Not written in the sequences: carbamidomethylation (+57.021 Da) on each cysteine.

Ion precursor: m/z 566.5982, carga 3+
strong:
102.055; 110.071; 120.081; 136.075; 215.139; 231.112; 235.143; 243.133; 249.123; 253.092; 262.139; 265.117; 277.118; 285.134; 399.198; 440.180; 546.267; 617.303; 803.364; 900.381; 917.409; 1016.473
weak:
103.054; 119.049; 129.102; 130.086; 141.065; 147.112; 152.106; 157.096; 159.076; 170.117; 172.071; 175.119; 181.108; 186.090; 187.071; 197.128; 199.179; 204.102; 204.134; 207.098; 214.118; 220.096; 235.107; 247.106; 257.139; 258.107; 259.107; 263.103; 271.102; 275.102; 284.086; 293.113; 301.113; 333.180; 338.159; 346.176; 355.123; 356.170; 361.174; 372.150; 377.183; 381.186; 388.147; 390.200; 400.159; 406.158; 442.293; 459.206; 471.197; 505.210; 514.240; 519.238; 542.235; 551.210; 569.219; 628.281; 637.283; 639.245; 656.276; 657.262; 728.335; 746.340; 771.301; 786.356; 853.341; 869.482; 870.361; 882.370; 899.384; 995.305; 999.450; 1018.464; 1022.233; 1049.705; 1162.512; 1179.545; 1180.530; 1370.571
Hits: {"LEFEYVNGEAFHDK": "99%"}
Modified residues: none
Calculated mass: 1696.7733 Da
Bonds covered: 12 of 13
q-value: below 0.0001
Source protein: Multiple sugar transport system substrate-binding protein (HMPREF9195_01391, A0AA87NRL8)
Residues: 69-82
Labelled peaks: Imm-F (120.081); a2 (215.139); Imm-Y (136.075); int. EF (277.118); int. EF-CO (249.123); y3 (399.198); y8 (917.409); b2 (243.133); Imm-E (102.055); Imm-H (110.071); int. HD (253.092); y5 (617.303); y7 (803.364); y4 (546.267); y2 (262.139); y8-NH3 (900.381); int. EY-CO (265.117); y9 (1016.473); int. FEY (440.180); int. FH (285.134); int. EF-H2O (259.107); y10 (1179.545); int. EFE (406.158); y1-H2O (129.102); int. EY (293.113); y1-NH3 (130.086); y1 (147.112); y3-H2O (381.186); y9-NH3 (999.450); int. GE (187.071); y6 (746.340); int. AFH (356.170); int. EFE-H2O (388.147); int. FHD (400.159); int. NG (172.071); y12²⁺ (728.335); b4 (519.238); y10-NH3 (1162.512); int. NGE (301.113); b3 (390.200); int. GE-CO (159.076); int. NGEA (372.150); int. AFHD (471.197); int. FH-CO (257.139); int. EY-H2O (275.102); int. VN (214.118); int. EFEY (569.219); y8²⁺ (459.206); int. GEA (258.107); int. YVN (377.183); y8-H2O (899.384)

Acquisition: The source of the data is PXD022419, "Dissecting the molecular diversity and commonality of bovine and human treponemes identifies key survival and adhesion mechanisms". Experimental condition: material: cell pellet. Digested with trypsin. The data come from Q Exactive.